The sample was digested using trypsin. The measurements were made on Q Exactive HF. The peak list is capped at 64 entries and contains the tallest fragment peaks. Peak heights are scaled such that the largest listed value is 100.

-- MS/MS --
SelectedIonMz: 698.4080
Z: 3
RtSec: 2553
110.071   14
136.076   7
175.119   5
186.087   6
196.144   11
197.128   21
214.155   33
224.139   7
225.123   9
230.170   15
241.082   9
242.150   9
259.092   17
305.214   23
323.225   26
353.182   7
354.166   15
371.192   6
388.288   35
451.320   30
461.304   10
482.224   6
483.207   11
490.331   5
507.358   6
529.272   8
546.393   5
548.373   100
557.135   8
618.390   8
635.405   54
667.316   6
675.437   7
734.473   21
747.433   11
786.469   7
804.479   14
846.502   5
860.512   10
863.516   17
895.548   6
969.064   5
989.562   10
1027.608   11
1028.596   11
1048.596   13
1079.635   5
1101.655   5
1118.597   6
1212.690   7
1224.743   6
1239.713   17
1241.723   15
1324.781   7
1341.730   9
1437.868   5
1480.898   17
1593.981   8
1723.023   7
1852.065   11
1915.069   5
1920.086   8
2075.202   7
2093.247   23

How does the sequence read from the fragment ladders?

Precursor m/z 698.4080, charge 3+, neutral mass 2092.202 Da.

y-ion series, C-terminus onward, starting at 19.018 (water plus a proton):
y1 451.320: +432.302 = K(+304.21)
y2 548.373: +97.053 = P
y3 635.405: +87.032 = S
y4 734.473: +99.068 = V
y5 863.516: +129.043 = E
y7 1048.596: +185.080 = a mass that would fit A + N, or G + Q
y8 1480.898: +432.302 = K(+304.21)
y9 1593.981: +113.083 = L/I
y10 1723.023: +129.042 = E
y11 1852.065: +129.042 = E
Delta mass, final y ion to intact peptide (MH+): 241.14 = a mass that would fit L/I + Q

Series: b; read from: N-terminus; start: a proton (1.007):
b2 242.150: +241.143 = a mass that would fit L/I + Q
b3 371.192: +129.042 = E

From these steps alone: [gap 241.143]EELK(tmtpro)[gap 185.080]EVSPK(tmtpro). Each L may be isoleucine.

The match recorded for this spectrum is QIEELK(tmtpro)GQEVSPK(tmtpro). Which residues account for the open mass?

The gap of 241.143 is QI, calculated 241.143.
The gap of 185.080 is GQ, calculated 185.080.
Total: 2092.203 Da calculated, 2092.202 Da from the precursor.

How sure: 99%
Fragment assignments:
451.320 y1+ +K(tmtpro)
548.373 y2+ +P
635.405 y3+ +S
734.473 y4+ +V
863.516 y5+ +E
1048.596 y7+ +GQ
1480.898 y8+ +K(tmtpro)
1593.981 y9+ +L
1723.023 y10+ +E
1852.065 y11+ +E
242.150 b2+ +QI
371.192 b3+ +E
224.139 b2-H2O+
225.123 b2-NH3+
353.182 b3-H2O+
354.166 b3-NH3+
482.224 b4-H2O+
483.207 b4-NH3+
1027.608 b6-H2O+
1028.596 b6-NH3+
1212.690 b8-H2O+
1341.730 b9-H2O+
214.155 a2+
186.087 int(GQ)
241.082 int(EE-H2O)
259.092 int(EE)
490.331 int(K(tmtpro)G)
546.393 int(LK(tmtpro))
618.390 int(K(tmtpro)GQ)
675.437 int(ELK(tmtpro))
747.433 int(K(tmtpro)GQE)
804.479 int(EELK(tmtpro))
305.214 intact tag